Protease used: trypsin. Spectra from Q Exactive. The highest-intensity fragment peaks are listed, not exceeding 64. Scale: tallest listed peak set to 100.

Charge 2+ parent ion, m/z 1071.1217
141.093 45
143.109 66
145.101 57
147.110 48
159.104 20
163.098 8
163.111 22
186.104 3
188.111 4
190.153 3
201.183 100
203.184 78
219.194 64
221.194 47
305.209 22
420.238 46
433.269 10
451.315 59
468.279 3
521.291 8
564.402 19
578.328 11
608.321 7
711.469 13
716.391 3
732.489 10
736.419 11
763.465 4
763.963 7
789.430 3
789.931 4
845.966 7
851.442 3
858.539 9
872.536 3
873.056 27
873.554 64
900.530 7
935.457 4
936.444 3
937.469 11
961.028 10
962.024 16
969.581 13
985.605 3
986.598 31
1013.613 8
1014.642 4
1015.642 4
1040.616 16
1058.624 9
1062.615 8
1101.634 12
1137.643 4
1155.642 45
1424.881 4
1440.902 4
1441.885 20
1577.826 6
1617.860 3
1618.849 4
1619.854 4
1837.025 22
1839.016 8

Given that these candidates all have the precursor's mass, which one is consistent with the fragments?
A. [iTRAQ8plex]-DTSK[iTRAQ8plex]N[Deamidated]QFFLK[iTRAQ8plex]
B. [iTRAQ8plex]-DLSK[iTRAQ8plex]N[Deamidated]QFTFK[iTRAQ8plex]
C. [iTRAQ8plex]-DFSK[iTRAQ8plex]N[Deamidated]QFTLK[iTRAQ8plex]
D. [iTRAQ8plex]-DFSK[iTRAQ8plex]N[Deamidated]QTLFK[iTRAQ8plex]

A: [iTRAQ8plex]-DTSK[iTRAQ8plex]N[Deamidated]QFFLK[iTRAQ8plex]. Matched b and y ions by option: 15 for A, 3 for B, 6 for C and 4 for D.

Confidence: near certain, 99%
Fragment ions:
b_1	420.238
y_1	451.315
b_2	521.291
y_2	564.402
b_5^2	578.328
b_3	608.321
y_3	711.469
b_8^2	789.430
b_8^2 M+1	789.931
b_9^2	845.966
y_4	858.539
y_5-17	969.581
y_5	986.598
b_4	1040.616
parent-17^2	1062.615
y_6	1101.634
b_5-18	1137.643
b_5	1155.642
b_8	1577.826